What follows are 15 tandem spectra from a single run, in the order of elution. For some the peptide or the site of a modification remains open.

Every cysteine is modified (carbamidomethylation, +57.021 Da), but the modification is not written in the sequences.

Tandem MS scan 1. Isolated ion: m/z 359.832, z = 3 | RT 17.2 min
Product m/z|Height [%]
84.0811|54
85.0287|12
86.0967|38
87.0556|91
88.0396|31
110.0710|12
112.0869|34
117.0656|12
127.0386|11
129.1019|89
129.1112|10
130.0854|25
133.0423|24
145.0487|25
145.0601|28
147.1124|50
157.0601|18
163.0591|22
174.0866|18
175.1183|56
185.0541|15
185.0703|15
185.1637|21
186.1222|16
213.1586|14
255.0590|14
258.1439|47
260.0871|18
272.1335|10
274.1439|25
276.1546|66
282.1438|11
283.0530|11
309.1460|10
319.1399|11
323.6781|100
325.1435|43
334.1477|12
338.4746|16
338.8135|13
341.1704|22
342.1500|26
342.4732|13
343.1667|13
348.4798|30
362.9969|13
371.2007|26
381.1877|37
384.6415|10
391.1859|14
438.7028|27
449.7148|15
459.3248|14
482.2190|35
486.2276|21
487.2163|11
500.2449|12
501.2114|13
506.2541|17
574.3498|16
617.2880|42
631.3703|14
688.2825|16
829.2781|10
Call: NSDDVRDEK
Match confidence: high
Backbone bonds with an ion: 8 of 8; Neutral mass: 1076.474 Da; Cleavage: one end was not made by the enzyme; Order taken from the database: none
Marked peaks:
immonium K-NH3	84.08
a1	87.06
immonium D	88.04
immonium R-NH3	112.09
y1-H2O	129.10
immonium R	129.11
y1-NH3	130.09
y1	147.11
a2	174.09
b2-NH3	185.05
y2-H2O	258.14
y4^2	274.14
y2	276.15
y5^2	323.68
DVR internal	371.20
y6^2	381.19
y3	391.19
y7^2	438.70
y8^2	482.22
DDVR internal	486.23
VRDE internal	500.24

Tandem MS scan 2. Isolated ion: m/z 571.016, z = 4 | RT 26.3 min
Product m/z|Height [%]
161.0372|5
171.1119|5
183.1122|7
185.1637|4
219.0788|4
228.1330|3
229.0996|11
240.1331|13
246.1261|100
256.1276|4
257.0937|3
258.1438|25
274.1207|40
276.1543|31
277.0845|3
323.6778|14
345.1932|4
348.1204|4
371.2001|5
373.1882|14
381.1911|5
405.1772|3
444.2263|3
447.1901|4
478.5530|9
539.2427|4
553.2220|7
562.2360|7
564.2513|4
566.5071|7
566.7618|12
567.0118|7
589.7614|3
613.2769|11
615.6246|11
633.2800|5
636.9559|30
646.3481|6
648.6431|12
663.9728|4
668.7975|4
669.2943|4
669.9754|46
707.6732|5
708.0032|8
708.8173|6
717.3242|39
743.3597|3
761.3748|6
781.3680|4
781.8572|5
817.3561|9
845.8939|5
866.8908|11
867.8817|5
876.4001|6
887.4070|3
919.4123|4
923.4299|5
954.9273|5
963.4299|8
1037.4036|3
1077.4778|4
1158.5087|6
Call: CLVAM(ox)EKPASTNSDDVRDEK
Match confidence: high
Backbone bonds with an ion: 17 of 19; Neutral mass: 2280.035 Da; Cleavage: one end was not made by the enzyme; Order taken from the database: R17-D18, E19-K20
Marked peaks:
VA internal	171.11
AM(ox) internal	219.08
a2	246.13
PAS internal	256.13
y2-H2O	258.14
b2	274.12
y2	276.15
M(ox)E internal	277.08
y5^2	323.68
a3	345.19
AM(ox)E internal	348.12
DVR internal	371.20
b3	373.19
y6^2	381.19
M(ox)EK internal	405.18
b4	444.23
VAM(ox)E internal	447.19
y13^3	478.55
y9^2	539.24
prec-H2O^4	566.51
prec-NH3^4	566.76
prec-NH3^4 iso1	567.01
y10^2	589.76
y16^3	613.28
y11^2	633.28
y17^3	636.96
y5	646.35
y12^2	668.80
b18^3	669.29
y18^3	669.98
y19^3	707.67
y19^3 iso1	708.00
y13-NH3^2	708.82
y13^2	717.32
y6-H2O	743.36
y6	761.37
y14^2	781.37
y15^2	845.89
b16^2	867.88
y7	876.40
y16-CH4SO^2	887.41
y16^2	919.41
y17^2	954.93
y8	963.43
y9	1077.48

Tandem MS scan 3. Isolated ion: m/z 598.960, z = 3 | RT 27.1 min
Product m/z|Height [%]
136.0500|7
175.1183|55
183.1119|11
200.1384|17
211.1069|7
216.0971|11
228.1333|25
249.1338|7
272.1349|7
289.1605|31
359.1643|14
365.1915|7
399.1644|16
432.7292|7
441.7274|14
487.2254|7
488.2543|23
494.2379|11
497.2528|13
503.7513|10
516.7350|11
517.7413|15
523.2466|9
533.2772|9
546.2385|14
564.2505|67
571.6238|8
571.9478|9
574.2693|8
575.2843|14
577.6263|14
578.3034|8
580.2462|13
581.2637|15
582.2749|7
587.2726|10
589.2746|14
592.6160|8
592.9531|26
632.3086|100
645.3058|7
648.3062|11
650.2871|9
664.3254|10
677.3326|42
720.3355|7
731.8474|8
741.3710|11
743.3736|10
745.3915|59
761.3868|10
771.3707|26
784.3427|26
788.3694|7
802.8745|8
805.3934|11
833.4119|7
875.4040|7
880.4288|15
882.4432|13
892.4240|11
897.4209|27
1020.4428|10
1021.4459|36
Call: LNSH(ox)M(ox)NALHLGSQANR
Match confidence: low
Other contenders: LNSHM(ox)NALH(ox)LGSQANR [very low]
The site of the modification is ambiguous.
Neutral mass: 1793.858 Da
Marked peaks under the best match:
y1	175.12
a2	200.14
b2-NH3	211.11
SQ internal	216.10
b2	228.13
y2-NH3	272.13
y2	289.16
y8-H2O^2	432.73
y8^2	441.73
y4	488.25
y13^3	494.24
b9-H2O^2	516.74
y14^3	523.25
y5	575.28
prec-CH4SO^3	577.63
b10^2	582.27
prec-H2O^3	592.95
y6	632.31
b12-H2O^2	645.31
y12^2	664.33
y13-H2O^2	731.85
y7	745.39
y8	882.44

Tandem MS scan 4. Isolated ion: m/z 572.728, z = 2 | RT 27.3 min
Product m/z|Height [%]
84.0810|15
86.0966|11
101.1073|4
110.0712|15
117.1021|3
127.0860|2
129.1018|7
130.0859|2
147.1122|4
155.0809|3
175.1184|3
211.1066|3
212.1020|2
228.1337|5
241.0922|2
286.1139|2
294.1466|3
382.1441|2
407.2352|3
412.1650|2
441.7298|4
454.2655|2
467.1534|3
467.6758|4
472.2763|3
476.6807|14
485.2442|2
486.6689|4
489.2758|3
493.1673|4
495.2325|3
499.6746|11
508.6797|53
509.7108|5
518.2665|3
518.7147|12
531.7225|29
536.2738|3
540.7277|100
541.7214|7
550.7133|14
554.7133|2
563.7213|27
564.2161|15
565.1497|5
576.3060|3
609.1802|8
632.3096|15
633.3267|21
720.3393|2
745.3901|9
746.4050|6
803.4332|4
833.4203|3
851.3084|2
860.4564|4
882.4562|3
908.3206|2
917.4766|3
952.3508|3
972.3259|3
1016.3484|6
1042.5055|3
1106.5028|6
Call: GPTEADELM(ox)K, carrying a calcium ion in place of two protons (+37.947 Da) at an undetermined site
Match confidence: low
Neutral mass: 1143.441 Da
Marked peaks:
immonium K-NH3	84.08
immonium L/I	86.10
immonium K	101.11
a2	127.09
y1-H2O	129.10
y1-NH3	130.09
y1	147.11
b2	155.08
a3	228.13
y2	294.15
y3	407.24
y4-CH4SO	472.28
y4-H2O	518.27
y4	536.27
prec-CH4SO^2	540.73
prec-H2O^2	563.72
prec-NH3^2	564.22
b6	609.18
b8	851.31

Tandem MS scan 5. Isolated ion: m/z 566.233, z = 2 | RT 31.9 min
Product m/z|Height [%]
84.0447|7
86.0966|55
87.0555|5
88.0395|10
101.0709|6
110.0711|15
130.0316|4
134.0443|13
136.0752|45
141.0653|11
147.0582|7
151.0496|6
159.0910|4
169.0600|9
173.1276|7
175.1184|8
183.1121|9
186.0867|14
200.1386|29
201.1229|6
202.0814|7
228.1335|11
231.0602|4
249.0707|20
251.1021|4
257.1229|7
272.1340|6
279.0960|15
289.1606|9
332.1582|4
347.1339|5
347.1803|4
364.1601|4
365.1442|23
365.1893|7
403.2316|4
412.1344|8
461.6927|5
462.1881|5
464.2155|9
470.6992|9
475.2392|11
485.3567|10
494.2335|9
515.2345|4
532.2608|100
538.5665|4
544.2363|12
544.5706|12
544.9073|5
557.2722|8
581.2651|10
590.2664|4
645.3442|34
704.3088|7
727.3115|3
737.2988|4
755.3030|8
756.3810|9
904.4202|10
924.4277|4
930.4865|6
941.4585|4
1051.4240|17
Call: NSYVAGQYDD
Match confidence: high
Backbone bonds with an ion: 6 of 9; Neutral mass: 1130.451 Da; Cleavage: one end was not made by the enzyme; Order taken from the database: N1-S2, A5-Q7
Marked peaks:
immonium Q-NH3	84.04
a1	87.06
immonium D	88.04
immonium Q	101.07
y1	134.04
immonium Y	136.08
b2	202.08
y2-H2O	231.06
y2	249.07
b3-H2O	347.13
b3	365.14
y3	412.13
b4	464.22

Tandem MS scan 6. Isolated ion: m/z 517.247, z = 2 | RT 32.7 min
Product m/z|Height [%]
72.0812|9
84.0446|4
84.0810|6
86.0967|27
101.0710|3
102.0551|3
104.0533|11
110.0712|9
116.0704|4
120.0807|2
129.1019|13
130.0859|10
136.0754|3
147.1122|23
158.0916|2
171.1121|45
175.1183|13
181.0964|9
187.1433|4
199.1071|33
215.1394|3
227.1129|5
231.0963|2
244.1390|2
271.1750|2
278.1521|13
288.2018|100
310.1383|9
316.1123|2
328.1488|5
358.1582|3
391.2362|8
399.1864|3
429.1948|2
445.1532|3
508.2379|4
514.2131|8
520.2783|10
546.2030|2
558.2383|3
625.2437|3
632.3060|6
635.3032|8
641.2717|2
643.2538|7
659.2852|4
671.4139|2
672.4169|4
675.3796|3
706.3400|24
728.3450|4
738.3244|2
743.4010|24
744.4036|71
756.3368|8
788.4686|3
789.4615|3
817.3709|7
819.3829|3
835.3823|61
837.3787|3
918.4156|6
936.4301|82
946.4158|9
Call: PTEADELMK
Match confidence: high
Backbone bonds with an ion: 8 of 8; Neutral mass: 1032.479 Da; Cleavage: one end was not made by the enzyme; Order taken from the database: none
Marked peaks:
immonium E-H2O	84.04
immonium K-NH3	84.08
immonium L/I	86.10
immonium E	102.06
immonium M	104.05
y1-H2O	129.10
y1-NH3	130.09
y1	147.11
a2	171.11
b2-H2O	181.10
b2	199.11
TE internal	231.10
y2	278.15
b3-H2O	310.14
EAD internal	316.11
b3	328.15
DEL internal	358.16
y3	391.24
b4	399.19
ADEL internal	429.19
EADE internal	445.15
prec-H2O^2	508.24
b5	514.21
y4	520.28
b6-H2O	625.24
y5	635.30
b6	643.25
y6	706.34
a7	728.35
b7-H2O	738.32
b7	756.34
y7-H2O	817.37
y7	835.38
y8-H2O	918.42
y8	936.43

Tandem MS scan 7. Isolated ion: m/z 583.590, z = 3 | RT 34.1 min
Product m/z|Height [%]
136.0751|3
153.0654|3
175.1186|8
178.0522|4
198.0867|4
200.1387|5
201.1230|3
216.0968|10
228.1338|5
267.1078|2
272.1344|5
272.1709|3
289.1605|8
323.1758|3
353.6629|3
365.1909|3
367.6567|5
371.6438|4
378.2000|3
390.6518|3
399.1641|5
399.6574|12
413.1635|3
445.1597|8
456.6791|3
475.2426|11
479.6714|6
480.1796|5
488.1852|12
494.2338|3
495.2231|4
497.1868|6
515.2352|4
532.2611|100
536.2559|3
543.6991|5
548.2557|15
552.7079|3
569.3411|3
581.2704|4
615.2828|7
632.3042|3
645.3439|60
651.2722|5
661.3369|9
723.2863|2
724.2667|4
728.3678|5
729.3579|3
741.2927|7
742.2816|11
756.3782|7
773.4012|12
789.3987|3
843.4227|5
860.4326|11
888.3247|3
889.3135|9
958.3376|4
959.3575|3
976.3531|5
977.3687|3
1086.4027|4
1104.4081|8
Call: N(deam)IHESCM(ox)SQIGWNR
Match confidence: low
Other contenders: NIHESCM(ox)SQIGWNR at M+1 [very low]
Deamidation and a 13C precursor both add about 1 Da.
Neutral mass: 1747.748 Da
Marked peaks under the best match:
y1	175.12
SQ-H2O internal	198.09
a2	201.12
SQ internal	216.10
HE internal	267.11
y2-NH3	272.13
y2	289.16
y5^2	323.18
b6^2	371.64
b7^2	445.16
y3	475.24
b8-H2O^2	479.67
b4	495.22
y4-NH3	515.24
y4	532.26
b9-H2O^2	543.70
b9^2	552.71
y5	645.34
b6-H2O	724.27
b6	742.28
y6-NH3	756.38
y6	773.40
y7	860.43
b7	889.31
b8-H2O	958.34
b8	976.35
b9-H2O	1086.40
b9	1104.41

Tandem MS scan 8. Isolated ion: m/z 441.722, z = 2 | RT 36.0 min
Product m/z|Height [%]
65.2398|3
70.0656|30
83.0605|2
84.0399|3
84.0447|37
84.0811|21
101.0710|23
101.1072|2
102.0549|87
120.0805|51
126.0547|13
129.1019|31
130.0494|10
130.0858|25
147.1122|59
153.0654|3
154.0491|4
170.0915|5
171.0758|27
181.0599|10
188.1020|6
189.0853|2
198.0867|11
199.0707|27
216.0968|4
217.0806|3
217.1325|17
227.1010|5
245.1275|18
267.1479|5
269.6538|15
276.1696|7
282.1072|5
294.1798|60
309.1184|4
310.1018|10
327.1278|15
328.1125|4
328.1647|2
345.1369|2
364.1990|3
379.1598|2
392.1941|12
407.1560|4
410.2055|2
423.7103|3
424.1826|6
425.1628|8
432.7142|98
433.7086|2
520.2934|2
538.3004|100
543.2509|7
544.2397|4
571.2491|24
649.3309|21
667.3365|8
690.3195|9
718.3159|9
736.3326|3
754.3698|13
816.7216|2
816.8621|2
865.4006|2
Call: QSEPFFK
Match confidence: high
Backbone bonds with an ion: 5 of 6; Neutral mass: 881.429 Da; Order taken from the database: P4-F5
Marked peaks:
immonium P	70.07
immonium E-H2O	84.04
immonium K-NH3	84.08
a1	101.07
immonium K	101.11
immonium E	102.05
immonium F	120.08
y1-H2O	129.10
y1-NH3	130.09
y1	147.11
a2	188.10
SE-CO internal	189.09
b2-H2O	198.09
b2-NH3	199.07
b2	216.10
SE internal	217.08
PF-CO internal	217.13
EP internal	227.10
PF internal	245.13
y4^2	269.65
y2-H2O	276.17
y2	294.18
b3-H2O	327.13
b3-NH3	328.11
b3	345.14
PFF internal	392.19
b4-H2O	424.18
b4-NH3	425.16
prec-H2O^2	432.71
y4-H2O	520.29
y4	538.30
b5-H2O	571.25
y5-H2O	649.33
y5	667.34
b6-H2O	718.32
b6	736.33
y6	754.37

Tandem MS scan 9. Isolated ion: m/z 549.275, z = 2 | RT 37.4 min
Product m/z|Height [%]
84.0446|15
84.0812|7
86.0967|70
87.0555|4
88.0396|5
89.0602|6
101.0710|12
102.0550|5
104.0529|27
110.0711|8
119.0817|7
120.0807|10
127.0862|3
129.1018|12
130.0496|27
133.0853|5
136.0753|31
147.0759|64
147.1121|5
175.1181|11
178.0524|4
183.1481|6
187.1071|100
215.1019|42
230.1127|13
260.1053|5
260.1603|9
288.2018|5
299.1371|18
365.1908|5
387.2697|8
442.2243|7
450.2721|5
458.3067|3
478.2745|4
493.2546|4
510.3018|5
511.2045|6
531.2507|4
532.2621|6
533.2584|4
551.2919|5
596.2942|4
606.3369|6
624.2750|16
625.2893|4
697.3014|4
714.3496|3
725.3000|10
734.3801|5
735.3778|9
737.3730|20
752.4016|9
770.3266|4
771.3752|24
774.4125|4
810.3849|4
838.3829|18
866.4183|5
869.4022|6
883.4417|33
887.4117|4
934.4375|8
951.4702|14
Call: DVMQNHLLQ
Match confidence: high
Backbone bonds with an ion: 6 of 8; Neutral mass: 1096.535 Da; Cleavage: one end was not made by the enzyme; Order taken from the database: D1-V2, Q4-N5
Marked peaks:
immonium Q-NH3	84.04
immonium L/I	86.10
immonium N	87.06
a1	88.04
immonium Q	101.07
immonium M	104.05
immonium H	110.07
y1-NH3	130.05
y1	147.08
a2	187.11
b2	215.10
MQ internal	260.11
y2	260.16
NHL internal	365.19
y7^2	442.22
NHLL internal	478.27
y4	510.30
MQNH internal	511.20
a6	697.30
b6	725.30
y6-NH3	735.38
y6	752.40
a7	810.38
b7	838.38
y7-NH3	866.42
y7	883.44
b8-NH3	934.44
b8	951.47

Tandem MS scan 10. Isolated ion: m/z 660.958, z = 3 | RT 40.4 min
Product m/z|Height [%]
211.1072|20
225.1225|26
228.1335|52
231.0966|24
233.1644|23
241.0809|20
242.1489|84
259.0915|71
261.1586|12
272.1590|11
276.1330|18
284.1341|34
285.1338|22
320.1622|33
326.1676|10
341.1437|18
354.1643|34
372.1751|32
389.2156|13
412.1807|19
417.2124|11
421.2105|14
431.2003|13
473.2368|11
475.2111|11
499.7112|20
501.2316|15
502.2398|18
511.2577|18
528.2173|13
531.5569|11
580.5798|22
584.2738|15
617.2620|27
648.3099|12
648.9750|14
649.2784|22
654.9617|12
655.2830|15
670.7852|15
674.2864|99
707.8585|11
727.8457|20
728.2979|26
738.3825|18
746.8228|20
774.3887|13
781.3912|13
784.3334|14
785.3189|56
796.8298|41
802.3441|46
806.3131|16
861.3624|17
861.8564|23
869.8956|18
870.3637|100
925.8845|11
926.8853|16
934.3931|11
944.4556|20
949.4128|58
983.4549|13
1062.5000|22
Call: unidentified
Neutral mass: 1979.852 Da

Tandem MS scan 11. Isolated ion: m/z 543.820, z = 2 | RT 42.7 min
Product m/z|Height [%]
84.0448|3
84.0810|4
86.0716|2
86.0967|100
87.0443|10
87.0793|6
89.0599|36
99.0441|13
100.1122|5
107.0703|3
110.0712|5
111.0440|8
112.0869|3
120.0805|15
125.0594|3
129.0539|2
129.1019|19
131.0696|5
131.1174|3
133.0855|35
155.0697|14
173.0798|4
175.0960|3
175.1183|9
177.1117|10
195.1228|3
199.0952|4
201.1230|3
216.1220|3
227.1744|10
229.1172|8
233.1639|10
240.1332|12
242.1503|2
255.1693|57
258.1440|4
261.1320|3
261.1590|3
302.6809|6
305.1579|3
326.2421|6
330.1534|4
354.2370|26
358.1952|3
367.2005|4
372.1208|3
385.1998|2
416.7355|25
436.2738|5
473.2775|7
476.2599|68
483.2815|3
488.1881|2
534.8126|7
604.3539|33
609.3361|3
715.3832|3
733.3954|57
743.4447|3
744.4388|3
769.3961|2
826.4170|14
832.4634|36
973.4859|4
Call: (fo)-IIVEKPFGR
Match confidence: fairly high
Backbone bonds with an ion: 6 of 8; Neutral mass: 1085.625 Da; Order taken from the database: P6-G8
Marked peaks:
immonium E-H2O	84.04
immonium K-NH3	84.08
immonium L/I	86.10
immonium R-NH3	112.09
immonium F	120.08
y1	175.12
VE-CO internal	201.12
a2	227.17
VE internal	229.12
EK-H2O internal	240.13
b2	255.17
EK internal	258.14
y5^2	302.68
a3	326.24
b3	354.24
y6-H2O^2	358.20
y6^2	367.20
y7^2	416.74
y8^2	473.28
y4	476.26
b4	483.28
prec-H2O^2	534.81
y5	604.35
y6-H2O	715.38
y6	733.40
y7	832.46

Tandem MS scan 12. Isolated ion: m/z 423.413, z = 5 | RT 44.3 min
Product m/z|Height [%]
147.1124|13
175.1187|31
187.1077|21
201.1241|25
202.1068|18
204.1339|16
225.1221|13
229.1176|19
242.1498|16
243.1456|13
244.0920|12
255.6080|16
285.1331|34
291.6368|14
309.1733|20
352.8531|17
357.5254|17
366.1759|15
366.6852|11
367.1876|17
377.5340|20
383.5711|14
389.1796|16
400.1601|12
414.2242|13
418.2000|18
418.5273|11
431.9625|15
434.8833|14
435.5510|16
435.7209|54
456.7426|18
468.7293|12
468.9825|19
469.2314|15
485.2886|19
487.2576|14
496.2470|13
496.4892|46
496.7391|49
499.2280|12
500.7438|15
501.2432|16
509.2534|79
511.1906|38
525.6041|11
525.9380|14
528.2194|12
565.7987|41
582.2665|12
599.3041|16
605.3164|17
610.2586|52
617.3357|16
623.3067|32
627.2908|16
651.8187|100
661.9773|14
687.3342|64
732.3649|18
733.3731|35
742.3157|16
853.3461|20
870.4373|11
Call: LQFHDVAGDIFHQQCK(me)R
Match confidence: fairly high
Backbone bonds with an ion: 10 of 16; Neutral mass: 2112.029 Da; Order taken from the database: L1-Q2, F3-V6, Q14-K16
Marked peaks:
y1	175.12
b2-NH3	225.12
b2	242.15
AGD internal	244.09
y5^2	367.19
y8^3	377.53
FHD internal	400.16
y10^3	434.88
y6^2	435.72
FHDV internal	499.23
y7-NH3^2	500.74
y7-NH3^2 iso1	501.24
y7^2	509.25
QFHD internal	528.22
y8^2	565.80
y4	605.32
y9^2	623.31
y10^2	651.82
y11^2	687.33
y5	733.37
y6	870.44

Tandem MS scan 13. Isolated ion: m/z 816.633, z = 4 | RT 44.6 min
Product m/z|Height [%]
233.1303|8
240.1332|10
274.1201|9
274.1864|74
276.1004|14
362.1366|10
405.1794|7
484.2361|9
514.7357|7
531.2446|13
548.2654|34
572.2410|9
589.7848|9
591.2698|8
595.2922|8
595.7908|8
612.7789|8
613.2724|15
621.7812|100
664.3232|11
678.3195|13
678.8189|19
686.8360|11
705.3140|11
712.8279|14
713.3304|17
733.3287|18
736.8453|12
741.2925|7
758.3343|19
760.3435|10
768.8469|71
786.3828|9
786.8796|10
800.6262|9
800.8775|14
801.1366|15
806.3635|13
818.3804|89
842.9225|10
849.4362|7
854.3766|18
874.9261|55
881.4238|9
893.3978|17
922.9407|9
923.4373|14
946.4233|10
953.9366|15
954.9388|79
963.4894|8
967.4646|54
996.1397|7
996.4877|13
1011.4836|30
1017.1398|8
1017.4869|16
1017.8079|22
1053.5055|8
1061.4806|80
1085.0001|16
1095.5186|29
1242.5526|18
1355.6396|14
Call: DVM(diox)QNHLLQMLCLVAM(ox)EKPASTNSDDVR
Match confidence: low
Other contenders: DVMQNHLLQM(diox)LCLVAM(ox)EKPASTNSDDVR [low]
The site of the modification is ambiguous.
Neutral mass: 3262.503 Da
Marked peaks under the best match:
LC internal	274.12
y2	274.19
M(ox)EK internal	405.18
y10^2	531.24
y5	591.27
y11^2	595.29
y11^2 iso1	595.79
b10-H2O^2	612.78
b10-NH3^2	613.27
b10^2	621.78
b11^2	678.32
b11^2 iso1	678.82
y6	705.31
y13^2	733.33
y14-CH4SO^2	736.85
b12^2	758.33
y14^2	768.85
y15-CH4SO^2	786.38
y15-CH4SO^2 iso1	786.88
prec-CH4SO^4	800.63
prec-CH4SO^4 iso1	800.88
y7	806.36
y15^2	818.38
y16-CH4SO^2	842.92
y16^2	874.93
y8	893.40
y17-CH4SO^2	922.94
y17-CH4SO^2 iso1	923.44
y9-H2O	946.42
y17^2	954.94
y18^2	1011.48
y26^3	1017.14
y10	1061.48
b10	1242.55
b11	1355.64

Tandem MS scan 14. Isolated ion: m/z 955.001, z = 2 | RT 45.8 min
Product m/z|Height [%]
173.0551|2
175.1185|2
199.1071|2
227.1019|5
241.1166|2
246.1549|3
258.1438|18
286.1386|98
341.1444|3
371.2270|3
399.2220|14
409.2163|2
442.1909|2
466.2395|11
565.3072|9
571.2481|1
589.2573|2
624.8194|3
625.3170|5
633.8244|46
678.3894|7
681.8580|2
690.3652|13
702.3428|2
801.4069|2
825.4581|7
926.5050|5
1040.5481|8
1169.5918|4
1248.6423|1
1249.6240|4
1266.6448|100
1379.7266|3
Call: DGLLPENTFIVGYARSR at M+1
Match confidence: low
Neutral mass: 1907.987 Da (M+1 peak)
Marked peaks:
b2	173.06
y1	175.12
PE-CO internal	199.11
PE internal	227.10
a3	258.14
b3	286.14
PEN internal	341.14
a4	371.23
b4	399.22
PENT internal	442.19
PENTF internal	589.26
b6	625.32
y11-NH3^2	633.82
PENTFI internal	702.34
y11-NH3	1266.64

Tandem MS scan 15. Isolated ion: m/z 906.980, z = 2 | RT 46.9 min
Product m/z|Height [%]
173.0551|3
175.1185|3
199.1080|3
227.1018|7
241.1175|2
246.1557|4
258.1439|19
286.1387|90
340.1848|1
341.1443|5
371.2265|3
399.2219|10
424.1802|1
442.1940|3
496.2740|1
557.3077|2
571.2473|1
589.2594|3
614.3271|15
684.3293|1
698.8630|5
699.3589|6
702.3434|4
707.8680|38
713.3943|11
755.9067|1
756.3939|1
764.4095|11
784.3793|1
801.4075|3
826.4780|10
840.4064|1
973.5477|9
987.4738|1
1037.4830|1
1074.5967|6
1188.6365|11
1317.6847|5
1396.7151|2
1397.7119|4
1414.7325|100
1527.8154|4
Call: unknown
Neutral mass: 1811.945 Da

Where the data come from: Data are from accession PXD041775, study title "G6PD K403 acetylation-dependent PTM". Origin (species): Homo sapiens. The sample: strain: HEK293T; material: immunoprecipitated Flag-tagged G6PD (gel band); extract: anti-Flag immunoprecipitation, in-gel tryptic digest. Digestion: trypsin. The peptide ions were fragmented by HCD; the mass spectrometer was Q Exactive.